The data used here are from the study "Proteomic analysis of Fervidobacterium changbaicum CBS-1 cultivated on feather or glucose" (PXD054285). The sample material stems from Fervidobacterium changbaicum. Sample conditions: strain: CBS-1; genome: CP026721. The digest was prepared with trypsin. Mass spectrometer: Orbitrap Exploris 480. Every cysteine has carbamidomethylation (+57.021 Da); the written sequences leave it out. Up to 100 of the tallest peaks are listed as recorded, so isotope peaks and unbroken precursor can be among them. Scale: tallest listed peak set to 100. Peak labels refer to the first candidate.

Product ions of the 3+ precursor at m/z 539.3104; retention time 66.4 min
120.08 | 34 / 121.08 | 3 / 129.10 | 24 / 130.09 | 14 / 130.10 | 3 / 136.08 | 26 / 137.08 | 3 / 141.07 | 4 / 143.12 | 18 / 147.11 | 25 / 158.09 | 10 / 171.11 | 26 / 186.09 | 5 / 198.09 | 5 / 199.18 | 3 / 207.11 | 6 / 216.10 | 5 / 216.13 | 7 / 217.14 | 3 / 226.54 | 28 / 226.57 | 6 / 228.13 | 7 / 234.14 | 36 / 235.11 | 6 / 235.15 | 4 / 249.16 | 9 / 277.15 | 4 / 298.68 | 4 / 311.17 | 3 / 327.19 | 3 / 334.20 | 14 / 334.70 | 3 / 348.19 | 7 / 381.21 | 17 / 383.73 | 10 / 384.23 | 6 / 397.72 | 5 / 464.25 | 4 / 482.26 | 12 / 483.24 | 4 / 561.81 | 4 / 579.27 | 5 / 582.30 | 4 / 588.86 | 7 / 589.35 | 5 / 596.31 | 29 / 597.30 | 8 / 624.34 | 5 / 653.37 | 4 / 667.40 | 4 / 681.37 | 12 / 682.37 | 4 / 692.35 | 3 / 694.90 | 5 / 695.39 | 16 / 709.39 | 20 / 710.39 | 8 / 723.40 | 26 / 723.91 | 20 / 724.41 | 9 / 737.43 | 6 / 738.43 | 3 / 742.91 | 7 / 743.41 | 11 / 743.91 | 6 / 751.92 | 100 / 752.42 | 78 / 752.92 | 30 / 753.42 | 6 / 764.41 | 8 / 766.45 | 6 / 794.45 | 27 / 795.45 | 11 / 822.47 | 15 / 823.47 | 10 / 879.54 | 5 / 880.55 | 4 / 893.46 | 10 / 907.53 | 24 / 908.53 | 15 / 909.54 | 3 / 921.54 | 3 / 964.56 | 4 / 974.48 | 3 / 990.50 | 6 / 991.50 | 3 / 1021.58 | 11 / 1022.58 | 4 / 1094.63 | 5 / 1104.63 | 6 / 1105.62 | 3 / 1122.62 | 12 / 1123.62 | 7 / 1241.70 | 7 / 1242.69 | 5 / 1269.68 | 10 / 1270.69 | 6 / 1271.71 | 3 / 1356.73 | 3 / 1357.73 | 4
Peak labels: 147.11 y1 +K | 234.14 y2 +S | 381.21 y3 +F | 482.26 y4 +T | 709.39 y6 +LN | 822.47 y7 +L | 921.54 y8 +V | 588.86 y10++ +RV | 694.90 y12++ +PD | 723.40 y13++ +G | 751.92 y14++ +G | 171.11 b2 +LG | 228.13 b3 +G | 695.39 b7 | 348.19 b7++ | 794.45 b8 +V | 397.72 b8++ | 907.53 b9 +L | 129.10 y1-H2O | 130.09 y1-NH3 | 216.13 y2-H2O | 464.25 y4-H2O | 579.27 y5-NH3 | 742.91 y14-H2O++ | 743.41 y14-NH3++ | 143.12 a2 | 766.45 a8 | 879.54 a9 | 198.09 int(NT-H2O) | 207.11 int(FS-CO) | 216.10 int(NT) | 235.11 int(FS) | 120.08 imm. F | 121.08 imm. F 13C | 130.10 y1-H2O 13C | 235.15 y2 13C | 589.35 y10++ 13C | 710.39 y6 13C | 723.91 y13++ 13C | 724.41 y13++ 13C2 | 752.42 y14++ 13C | 752.92 y14++ 13C2 | 753.42 y14++ 13C3 | 795.45 b8 13C | 823.47 y7 13C | 880.55 a9 13C | 908.53 b9 13C | 909.54 b9 13C2
Possible sequences:
* LGGPDRVVLLNTFSK, probability 99%
Modified residues: none
Monoisotopic mass: 1614.9093 Da
Precursor error: +0.0 ppm
Precursor neutral mass: 1614.909 Da
Order not shown by the fragments: P4-D5, R6-V7, L10-N11